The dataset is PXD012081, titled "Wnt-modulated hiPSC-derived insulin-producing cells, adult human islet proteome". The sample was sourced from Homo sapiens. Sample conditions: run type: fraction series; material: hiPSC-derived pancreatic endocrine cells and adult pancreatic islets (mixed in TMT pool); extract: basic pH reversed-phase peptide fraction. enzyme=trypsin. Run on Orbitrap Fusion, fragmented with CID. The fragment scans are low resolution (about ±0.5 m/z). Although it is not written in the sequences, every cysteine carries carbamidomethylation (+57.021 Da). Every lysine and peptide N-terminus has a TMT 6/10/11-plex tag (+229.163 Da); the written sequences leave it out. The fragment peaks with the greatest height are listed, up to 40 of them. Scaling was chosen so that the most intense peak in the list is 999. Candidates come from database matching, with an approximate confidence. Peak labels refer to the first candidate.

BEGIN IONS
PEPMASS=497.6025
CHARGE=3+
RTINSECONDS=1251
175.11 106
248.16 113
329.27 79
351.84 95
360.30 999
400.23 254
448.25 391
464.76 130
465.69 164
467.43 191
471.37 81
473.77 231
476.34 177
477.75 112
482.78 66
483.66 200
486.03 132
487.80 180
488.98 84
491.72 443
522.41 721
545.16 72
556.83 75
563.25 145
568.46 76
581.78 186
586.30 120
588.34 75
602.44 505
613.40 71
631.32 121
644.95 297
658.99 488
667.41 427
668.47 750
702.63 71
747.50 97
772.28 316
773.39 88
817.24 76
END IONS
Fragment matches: 175.11 is y1 +R; 448.25 is y3 +CI; 563.25 is y4 +D; 360.30 is y5++ +R; 581.78 is y10++; 400.23 is b2 +VA; 586.30 is b4 +VS; 772.28 is b6 +AD; 464.76 is b7++ +R; 522.41 is b8++ +D; 602.44 is b9++ +C; 658.99 is b10++ +I; 545.16 is y4-H2O; 817.24 is y6-NH3; 487.80 is y8-H2O++; 568.46 is b4-H2O; 471.37 is a3; 491.72 is precursor-H2O+++; 773.39 is b6 isotope
Top hit: VAVSADRDCIR, 99%
Mods: only the fixed ones; Calculated monoisotopic mass: 1489.7874 Da; Precursor error: -1.2 ppm; Explained intensity: 60%; Backbone bonds with an ion: 8 of 10; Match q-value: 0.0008; Organism: Homo sapiens; Precursor neutral mass: 1489.786 Da; Order taken from the database: V3-S4, A5-D6